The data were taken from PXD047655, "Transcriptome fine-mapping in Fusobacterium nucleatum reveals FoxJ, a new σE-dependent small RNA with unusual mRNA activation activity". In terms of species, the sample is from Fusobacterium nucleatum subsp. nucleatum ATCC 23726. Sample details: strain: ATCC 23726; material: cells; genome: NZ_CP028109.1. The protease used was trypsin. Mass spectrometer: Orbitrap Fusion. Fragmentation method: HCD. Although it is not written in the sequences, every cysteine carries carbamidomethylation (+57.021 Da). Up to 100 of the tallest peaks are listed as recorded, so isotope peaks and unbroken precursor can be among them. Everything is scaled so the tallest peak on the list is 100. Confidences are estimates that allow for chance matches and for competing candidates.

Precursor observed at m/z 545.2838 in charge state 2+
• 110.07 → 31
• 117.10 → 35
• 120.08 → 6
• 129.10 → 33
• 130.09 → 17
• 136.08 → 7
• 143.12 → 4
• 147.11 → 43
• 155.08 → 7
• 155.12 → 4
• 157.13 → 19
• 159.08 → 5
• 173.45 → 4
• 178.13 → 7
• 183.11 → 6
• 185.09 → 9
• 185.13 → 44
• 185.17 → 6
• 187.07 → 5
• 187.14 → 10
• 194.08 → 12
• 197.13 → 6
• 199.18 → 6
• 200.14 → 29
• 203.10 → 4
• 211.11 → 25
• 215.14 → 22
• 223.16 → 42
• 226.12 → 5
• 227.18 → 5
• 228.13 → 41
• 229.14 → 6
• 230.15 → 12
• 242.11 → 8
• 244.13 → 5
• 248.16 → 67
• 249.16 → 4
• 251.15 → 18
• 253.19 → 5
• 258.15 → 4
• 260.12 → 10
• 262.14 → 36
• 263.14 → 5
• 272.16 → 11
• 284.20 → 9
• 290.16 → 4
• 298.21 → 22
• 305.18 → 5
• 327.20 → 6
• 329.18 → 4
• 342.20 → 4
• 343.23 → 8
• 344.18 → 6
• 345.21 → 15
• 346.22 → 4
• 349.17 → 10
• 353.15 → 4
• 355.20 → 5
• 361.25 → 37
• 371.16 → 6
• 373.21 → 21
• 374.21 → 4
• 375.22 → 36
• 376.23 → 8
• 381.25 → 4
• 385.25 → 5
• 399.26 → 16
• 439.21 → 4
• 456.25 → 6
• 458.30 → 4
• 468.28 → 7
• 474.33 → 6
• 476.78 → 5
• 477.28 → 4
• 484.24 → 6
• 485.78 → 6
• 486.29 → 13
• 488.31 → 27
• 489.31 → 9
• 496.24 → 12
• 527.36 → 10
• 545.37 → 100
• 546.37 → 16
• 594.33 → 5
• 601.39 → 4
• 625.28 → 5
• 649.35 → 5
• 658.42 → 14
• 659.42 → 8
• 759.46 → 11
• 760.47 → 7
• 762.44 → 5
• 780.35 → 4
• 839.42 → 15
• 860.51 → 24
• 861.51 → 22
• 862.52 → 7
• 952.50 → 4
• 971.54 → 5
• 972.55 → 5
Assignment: HITLEFSDK (secure, 99%)
Monoisotopic mass: 1088.5502 Da | Intensity explained: 22% | Cleavages seen: 7 of 8 | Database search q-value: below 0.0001 | Species: Fusobacterium nucleatum | Precursor neutral mass: 1088.553 Da
Marked peaks: 147.11 y1 | 262.14 y2 | 349.17 y3 | 496.24 y4 | 625.28 y5 | 839.42 y7 | 952.50 y8 | 251.15 b2 | 594.33 b5 | 129.10 y1-H2O | 130.09 y1-NH3 | 244.13 y2-H2O | 223.16 a2 | 344.18 internal TLE | 110.07 immonium H | 120.08 immonium F | 263.14 y2 isotope